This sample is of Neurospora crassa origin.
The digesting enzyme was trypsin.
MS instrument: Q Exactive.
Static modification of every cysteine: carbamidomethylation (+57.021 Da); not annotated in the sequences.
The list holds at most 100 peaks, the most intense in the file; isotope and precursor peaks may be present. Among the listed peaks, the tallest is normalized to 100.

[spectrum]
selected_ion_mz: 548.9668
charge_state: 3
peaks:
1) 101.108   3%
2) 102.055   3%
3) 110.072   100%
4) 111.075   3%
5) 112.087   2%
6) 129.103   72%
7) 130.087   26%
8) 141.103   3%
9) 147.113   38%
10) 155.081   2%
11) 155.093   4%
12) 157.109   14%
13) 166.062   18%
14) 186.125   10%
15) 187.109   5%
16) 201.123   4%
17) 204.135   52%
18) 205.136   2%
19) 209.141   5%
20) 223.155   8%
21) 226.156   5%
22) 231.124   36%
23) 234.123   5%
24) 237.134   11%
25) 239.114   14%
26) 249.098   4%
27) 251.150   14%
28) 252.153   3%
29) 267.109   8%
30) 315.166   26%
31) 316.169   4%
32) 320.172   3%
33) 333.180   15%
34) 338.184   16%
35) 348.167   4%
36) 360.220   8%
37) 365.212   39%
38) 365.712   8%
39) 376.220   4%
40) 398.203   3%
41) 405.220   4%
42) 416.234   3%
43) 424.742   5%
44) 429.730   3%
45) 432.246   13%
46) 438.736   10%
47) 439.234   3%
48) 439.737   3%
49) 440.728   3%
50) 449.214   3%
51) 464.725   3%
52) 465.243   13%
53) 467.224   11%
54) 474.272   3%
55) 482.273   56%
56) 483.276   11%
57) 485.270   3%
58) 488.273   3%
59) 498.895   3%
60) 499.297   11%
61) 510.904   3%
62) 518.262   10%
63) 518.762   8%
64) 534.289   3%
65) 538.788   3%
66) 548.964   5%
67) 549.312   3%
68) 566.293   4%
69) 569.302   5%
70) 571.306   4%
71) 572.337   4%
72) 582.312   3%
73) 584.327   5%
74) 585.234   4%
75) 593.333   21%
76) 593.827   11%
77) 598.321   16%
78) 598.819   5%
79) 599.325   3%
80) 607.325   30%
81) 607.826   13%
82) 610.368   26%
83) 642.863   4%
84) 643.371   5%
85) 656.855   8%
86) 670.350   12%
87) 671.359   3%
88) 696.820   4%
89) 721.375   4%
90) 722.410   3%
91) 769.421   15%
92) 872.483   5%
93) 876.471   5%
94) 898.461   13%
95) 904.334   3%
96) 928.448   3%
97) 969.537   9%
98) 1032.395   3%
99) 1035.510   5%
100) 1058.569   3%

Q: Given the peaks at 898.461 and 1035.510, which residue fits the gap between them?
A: Observed 137.049, residue mass 137.059, matched to histidine (H).

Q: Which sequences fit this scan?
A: RPLDKHEVTHVEGK
Certainty: confident, 99%

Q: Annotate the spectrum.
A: 101.11 immonium K; 102.06 immonium E; 110.07 immonium H; 111.08 immonium H isotope; 112.09 immonium R-NH3; 129.10 y_1-H2O; 130.09 y_1-NH3; 147.11 y_1; 186.13 y_2-H2O; 187.11 y_2-NH3; 201.12 internal-VT; 204.14 y_2; 205.14 y_2 isotope; 237.13 b_2-NH3; 239.11 internal-TH; 249.10 internal-HE-H2O; 267.11 internal-HE; 315.17 y_3-H2O; 316.17 y_3-H2O isotope; 320.17 internal-VTH-H2O; 333.18 y_3; 338.18 internal-VTH; 365.21 b_6-H2O++; 365.71 b_6-H2O++ isotope; 429.73 b_7-H2O++; 432.25 y_4; 438.74 b_7++; 439.23 b_7++ isotope; 439.74 b_7++ 2nd isotope; 440.73 y_8-H2O++; 465.24 b_4-NH3; 467.22 internal-HEVT; 482.27 b_4; 483.28 b_4 isotope; 488.27 b_8++; 518.26 y_9++; 518.76 y_9++ isotope; 538.79 b_9++; 548.96 parent+++; 569.30 y_5; 582.31 y_10++; 593.33 b_5-NH3; 598.32 b_10-H2O++; 598.82 b_10-H2O++ isotope; 599.33 b_10-H2O++ 2nd isotope; 607.33 b_10++; 607.83 b_10++ isotope; 610.37 b_5; 656.86 b_11++; 670.35 y_6; 671.36 y_6 isotope; 721.38 b_12++; 769.42 y_7; 876.47 b_7; 898.46 y_8; 1035.51 y_9; 1058.57 b_9-H2O

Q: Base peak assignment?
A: That peak, m/z 110.072, is immonium H: the immonium ion of histidine.